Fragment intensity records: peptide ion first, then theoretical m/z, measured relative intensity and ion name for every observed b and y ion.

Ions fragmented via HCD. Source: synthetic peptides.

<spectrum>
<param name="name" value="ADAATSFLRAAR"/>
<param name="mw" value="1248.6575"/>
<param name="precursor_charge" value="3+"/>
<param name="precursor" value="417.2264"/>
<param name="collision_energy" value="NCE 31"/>
<x>175.119 187.071 246.156 258.108 293.693 317.193 367.227 410.743 461.267 496.785 532.304 589.817 820.479 1004.516</x>
<intensity>120 260 10 100 10 40 40 130 529 549 999 410 10 10</intensity>
<ann>"y1" "b2" "y2" "b3" "y5++" "y3" "y6++" "y7++" "y8++" "y9++" "y10++" "y11++" "y7" "b10"</ann>
</spectrum>

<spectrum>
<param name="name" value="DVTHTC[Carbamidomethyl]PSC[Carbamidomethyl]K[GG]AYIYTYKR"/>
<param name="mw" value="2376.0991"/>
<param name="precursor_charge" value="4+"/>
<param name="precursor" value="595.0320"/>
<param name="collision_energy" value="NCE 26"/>
<x>175.119 215.103 233.642 284.166 303.214 316.150 357.647 365.698 406.174 422.240 440.575 449.690 453.209 466.277 493.919 503.771 539.290 554.257 555.280 567.325 608.624 650.774 660.359 686.293 687.993 714.288 721.675 730.388 740.374 767.824 783.890 824.366 832.417 843.472 898.372 905.898 962.956 1006.536 1058.403 1077.573</x>
<intensity>120 280 40 120 70 40 40 250 40 80 50 40 60 290 150 110 340 70 519 649 90 80 300 240 290 500 999 799 460 370 170 260 440 190 170 60 70 130 90 50</intensity>
<ann>"y1" "b2" "y3++" "y4++" "y2" "b3" "b6++" "y5++" "b7++" "y6++" "y9+++" "b8++" "b4" "y3" "y10+++" "y7++" "y8++" "b5" "y12+++" "y4" "y13+++" "b10++" "y9++" "b11++" "y15+++" "b6" "y16+++" "y5" "y10++" "b12++" "y11++" "b13++" "y12++" "y6" "b8" "b14++" "y14++" "y7" "b9" "y8"</ann>
</spectrum>

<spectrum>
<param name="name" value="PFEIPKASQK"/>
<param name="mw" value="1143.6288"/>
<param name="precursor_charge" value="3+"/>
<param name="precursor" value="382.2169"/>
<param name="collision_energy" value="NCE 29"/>
<x>147.113 245.128 275.171 329.698 362.203 374.171 386.240 433.241 435.740 487.255 524.295 561.336 584.308 658.388 771.472 900.515</x>
<intensity>360 370 60 340 200 729 140 500 30 240 310 190 30 999 150 30</intensity>
<ann>"y1" "b2" "y2" "y6++" "y3" "b3" "y7++" "y4" "b8++" "b4" "y9++" "y5" "b5" "y6" "y7" "y8"</ann>
</spectrum>

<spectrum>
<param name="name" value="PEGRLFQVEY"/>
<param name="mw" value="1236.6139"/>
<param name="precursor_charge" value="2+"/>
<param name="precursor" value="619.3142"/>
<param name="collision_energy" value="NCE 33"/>
<x>182.081 227.103 311.124 350.692 410.192 414.722 440.225 464.256 506.267 528.777 553.309 700.378 828.436 927.505 1011.526 1056.547 1140.568</x>
<intensity>350 80 50 40 10 999 80 220 30 160 60 230 689 350 160 200 100</intensity>
<ann>"y1" "b2" "y2" "b6++" "y3" "b7++" "b4" "b8++" "y8++" "b9++" "b5" "b6" "b7" "b8" "y8" "b9" "y9"</ann>
</spectrum>

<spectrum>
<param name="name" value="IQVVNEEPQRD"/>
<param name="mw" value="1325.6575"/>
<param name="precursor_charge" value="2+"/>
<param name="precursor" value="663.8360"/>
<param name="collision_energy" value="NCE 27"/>
<x>134.045 242.150 290.146 341.218 418.204 440.287 444.196 515.257 543.265 554.330 607.294 644.300 683.372 773.342 812.415 887.385 986.454 1085.522 1213.581</x>
<intensity>10 999 60 440 10 90 20 360 20 20 80 180 20 120 20 420 470 609 20</intensity>
<ann>"y1" "b2" "y2" "b3" "y3" "b4" "y7++" "y4" "y9++" "b5" "y10++" "y5" "b6" "y6" "b7" "y7" "y8" "y9" "y10"</ann>
</spectrum>

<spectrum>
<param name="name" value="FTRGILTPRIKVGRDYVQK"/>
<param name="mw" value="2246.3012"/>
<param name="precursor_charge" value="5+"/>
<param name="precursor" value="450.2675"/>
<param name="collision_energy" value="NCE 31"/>
<x>147.113 249.123 275.171 395.235 405.224 433.230 462.246 486.956 520.639 521.811 537.303 558.333 571.009 575.330 603.354 615.035 625.363 642.401 658.386 688.414 729.931</x>
<intensity>542 29 114 57 29 57 171 999 685 685 29 571 114 514 114 200 114 57 314 200 57</intensity>
<ann>"y1" "b2" "y2" "b7++" "b3" "y7++" "b4" "y12+++" "y13+++" "b9++" "y4" "y14+++" "b15+++" "b5" "y10++" "y16+++" "b16+++" "b11++" "b17+++" "b6" "y12++"</ann>
</spectrum>

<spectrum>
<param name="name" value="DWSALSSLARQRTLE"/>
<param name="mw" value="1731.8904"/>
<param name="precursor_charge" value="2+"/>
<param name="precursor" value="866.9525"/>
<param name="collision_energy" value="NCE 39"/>
<x>148.060 261.145 302.114 389.146 437.249 460.183 493.791 518.293 537.307 573.267 580.823 637.365 646.352 660.299 672.883 686.360 716.399 736.884 793.426 809.439 873.490 986.574 1073.606 1087.553 1160.638 1273.722 1431.791</x>
<intensity>60 50 849 400 30 140 40 60 60 80 60 60 120 10 90 140 80 70 90 999 20 20 30 40 40 30 20</intensity>
<ann>"y1" "y2" "b2" "b3" "y7++" "b4" "y8++" "y4" "y9++" "b5" "y10++" "y11++" "y5" "b6" "y12++" "b12++" "y13++" "b13++" "b14++" "y14++" "y7" "y8" "y9" "b10" "y10" "y11" "y13"</ann>
</spectrum>